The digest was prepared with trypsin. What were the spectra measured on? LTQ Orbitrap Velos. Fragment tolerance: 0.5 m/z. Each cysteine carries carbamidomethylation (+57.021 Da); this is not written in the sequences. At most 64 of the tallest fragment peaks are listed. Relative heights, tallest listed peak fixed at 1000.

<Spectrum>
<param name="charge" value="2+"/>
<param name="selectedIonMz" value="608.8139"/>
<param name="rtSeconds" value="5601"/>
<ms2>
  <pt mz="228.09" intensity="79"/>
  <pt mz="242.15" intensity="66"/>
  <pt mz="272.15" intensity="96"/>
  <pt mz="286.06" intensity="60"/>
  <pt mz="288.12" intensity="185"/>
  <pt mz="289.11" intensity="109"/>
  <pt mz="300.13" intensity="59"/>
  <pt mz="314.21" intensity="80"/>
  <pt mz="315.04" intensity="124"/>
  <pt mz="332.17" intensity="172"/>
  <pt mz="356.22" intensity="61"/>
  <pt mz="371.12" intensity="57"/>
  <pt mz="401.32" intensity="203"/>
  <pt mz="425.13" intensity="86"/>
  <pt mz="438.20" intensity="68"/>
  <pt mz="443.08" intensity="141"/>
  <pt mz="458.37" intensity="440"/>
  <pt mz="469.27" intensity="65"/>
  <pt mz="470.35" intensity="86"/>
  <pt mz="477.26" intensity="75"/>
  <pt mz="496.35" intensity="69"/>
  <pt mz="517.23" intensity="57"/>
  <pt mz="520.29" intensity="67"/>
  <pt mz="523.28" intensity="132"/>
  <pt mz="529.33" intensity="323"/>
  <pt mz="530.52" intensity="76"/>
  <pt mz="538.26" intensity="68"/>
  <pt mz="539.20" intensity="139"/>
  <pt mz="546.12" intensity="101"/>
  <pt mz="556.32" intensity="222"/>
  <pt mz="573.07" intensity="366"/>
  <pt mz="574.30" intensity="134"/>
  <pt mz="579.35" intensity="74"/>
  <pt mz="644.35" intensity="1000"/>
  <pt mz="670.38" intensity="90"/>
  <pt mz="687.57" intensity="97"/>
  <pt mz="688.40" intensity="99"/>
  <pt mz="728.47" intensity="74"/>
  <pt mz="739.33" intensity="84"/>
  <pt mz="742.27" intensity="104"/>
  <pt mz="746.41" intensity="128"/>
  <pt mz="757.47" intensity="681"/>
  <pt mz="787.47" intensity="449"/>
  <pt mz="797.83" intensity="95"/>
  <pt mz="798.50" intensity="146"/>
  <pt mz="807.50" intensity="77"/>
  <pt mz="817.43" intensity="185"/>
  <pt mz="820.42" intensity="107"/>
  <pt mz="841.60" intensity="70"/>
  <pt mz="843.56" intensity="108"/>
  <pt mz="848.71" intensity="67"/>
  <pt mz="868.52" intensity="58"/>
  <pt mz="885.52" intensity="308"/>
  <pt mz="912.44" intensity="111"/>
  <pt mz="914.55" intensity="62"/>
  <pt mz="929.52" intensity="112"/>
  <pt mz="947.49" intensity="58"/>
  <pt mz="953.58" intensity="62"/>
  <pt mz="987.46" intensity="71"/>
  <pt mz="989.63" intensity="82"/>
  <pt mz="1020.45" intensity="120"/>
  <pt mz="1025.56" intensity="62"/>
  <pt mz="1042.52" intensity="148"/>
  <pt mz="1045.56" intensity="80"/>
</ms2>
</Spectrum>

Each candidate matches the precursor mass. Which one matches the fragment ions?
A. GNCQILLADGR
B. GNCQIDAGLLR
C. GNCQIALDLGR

Candidate B: GNCQIDAGLLR. Tally of matched b and y ions: 9 for A, 15 for B and 9 for C.

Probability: 99%
Peak labels: y_6 at 644.35, y_7 at 757.47, y_4 at 458.37, b_5 at 573.07, y_5 at 529.33, y_8 at 885.52, b_5-NH3 at 556.32, y_3 at 401.32, y_2 at 288.12, b_3 at 332.17, b_10 at 1042.52, b_4-NH3 at 443.08, y_9(2+) at 523.28, b_3-NH3 at 315.04, b_9 at 929.52, b_9-NH3 at 912.44, b_7-NH3 at 742.27, b_6 at 688.40, y_9 at 1045.56, y_5 M+1 at 530.52, b_10-NH3 at 1025.56, y_8-NH3 at 868.52